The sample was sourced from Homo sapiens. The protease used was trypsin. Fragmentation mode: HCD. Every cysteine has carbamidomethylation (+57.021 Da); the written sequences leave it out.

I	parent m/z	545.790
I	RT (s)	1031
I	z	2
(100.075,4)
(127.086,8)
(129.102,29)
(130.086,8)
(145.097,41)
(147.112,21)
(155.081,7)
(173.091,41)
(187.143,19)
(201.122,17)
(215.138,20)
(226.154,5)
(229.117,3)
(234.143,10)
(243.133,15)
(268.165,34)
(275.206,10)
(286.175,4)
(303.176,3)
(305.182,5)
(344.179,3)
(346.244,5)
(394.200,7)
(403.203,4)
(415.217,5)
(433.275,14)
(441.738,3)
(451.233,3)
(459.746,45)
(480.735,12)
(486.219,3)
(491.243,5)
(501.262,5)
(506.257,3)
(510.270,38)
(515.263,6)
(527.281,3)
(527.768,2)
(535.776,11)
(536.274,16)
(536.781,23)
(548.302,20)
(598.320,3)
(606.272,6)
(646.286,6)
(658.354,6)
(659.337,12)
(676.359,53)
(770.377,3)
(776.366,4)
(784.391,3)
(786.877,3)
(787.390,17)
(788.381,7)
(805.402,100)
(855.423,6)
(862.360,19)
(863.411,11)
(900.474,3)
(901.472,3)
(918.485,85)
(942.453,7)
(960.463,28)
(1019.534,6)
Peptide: ATLEQDSAKK (secure)
PTMs: none | Theoretical neutral mass: 1089.5666 Da | Protein match: Early endosome antigen 1 (EEA1, Q15075) | Location: 1085-1094 | Precursor neutral mass: 1089.565 Da
Annotation: y_1-H2O 129.102, y_1-NH3 130.086, a_2 145.097, y_1 147.112, b_2-H2O 155.081, b_2 173.091, int TL-CO 187.143, int TL 215.138, int LE 243.133, b_3-H2O 268.165, y_2 275.206, b_3 286.175, int TLE 344.179, y_3 346.244, y_7-H2O++ 394.200, y_7++ 403.203, b_4 415.217, y_4 433.275, y_8-NH3++ 451.233, y_8++ 459.746, int LEQD 486.219, y_9-H2O++ 501.262, y_9++ 510.270, precursor-H2O++ 536.781, y_5 548.302, y_6-H2O 658.354, y_6-NH3 659.337, y_6 676.359, y_7-H2O 787.390, y_7-NH3 788.381, y_7 805.402, y_8-H2O 900.474, y_8 918.485, y_9 1019.534